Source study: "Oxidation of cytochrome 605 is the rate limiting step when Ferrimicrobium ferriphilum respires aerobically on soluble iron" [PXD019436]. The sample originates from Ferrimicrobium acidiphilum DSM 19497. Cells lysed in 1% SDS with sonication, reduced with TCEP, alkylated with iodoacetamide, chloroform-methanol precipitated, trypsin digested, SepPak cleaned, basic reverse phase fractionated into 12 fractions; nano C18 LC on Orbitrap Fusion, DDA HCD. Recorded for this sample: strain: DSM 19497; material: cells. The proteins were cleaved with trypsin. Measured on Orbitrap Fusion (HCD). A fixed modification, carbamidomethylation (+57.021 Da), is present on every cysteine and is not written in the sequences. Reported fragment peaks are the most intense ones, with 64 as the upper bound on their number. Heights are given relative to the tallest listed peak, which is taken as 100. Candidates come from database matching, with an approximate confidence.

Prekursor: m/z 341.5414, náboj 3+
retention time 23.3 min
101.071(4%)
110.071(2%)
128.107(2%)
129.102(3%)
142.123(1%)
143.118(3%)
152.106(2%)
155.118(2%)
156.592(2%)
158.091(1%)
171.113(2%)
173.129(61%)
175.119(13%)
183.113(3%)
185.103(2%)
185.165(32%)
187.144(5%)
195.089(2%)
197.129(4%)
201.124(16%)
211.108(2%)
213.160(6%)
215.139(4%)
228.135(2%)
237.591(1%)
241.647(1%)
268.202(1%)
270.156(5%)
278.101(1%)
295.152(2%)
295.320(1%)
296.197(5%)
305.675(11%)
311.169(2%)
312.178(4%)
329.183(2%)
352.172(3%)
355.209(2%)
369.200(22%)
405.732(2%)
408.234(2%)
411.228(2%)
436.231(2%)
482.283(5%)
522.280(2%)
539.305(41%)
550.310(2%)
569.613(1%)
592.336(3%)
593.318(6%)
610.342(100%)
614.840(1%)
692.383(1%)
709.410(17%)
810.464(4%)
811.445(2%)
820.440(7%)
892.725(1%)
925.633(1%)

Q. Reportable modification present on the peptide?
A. Negative.

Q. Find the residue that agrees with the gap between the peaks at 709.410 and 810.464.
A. The gap is 101.054, which matches threonine (T), residue mass 101.048.

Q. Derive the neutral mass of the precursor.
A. 1021.602 Da, obtained as 3 × (m/z − 1.00728).

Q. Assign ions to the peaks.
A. imm. H (110.071), internal-VA-CO (143.118), y2++ (156.592), y1-NH3 (158.091), internal-VA (171.113), internal-TV-CO (173.129), y1 (175.119), internal-TV-H2O (183.113), y3++ (185.103), a2 (185.165), internal-LT-CO (187.144), internal-GH (195.089), internal-LT-H2O (197.129), internal-TV (201.124), b2 (213.160), internal-LT (215.139), internal-VAG (228.135), y4++ (241.647), y5++ (270.156), y2-NH3 (295.152), b3-H2O (296.197), y6++ (305.675), y2 (312.178), internal-TVAG (329.183), y3-NH3 (352.172), y7++ (355.209), y3 (369.200), y8++ (405.732), y4 (482.283), y5-NH3 (522.280), y5 (539.305), y6-NH3 (593.318), y6 (610.342), y7-NH3 (692.383), y7 (709.410), y8 (810.464)

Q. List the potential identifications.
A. VLTVAGLGHR
Certainty: high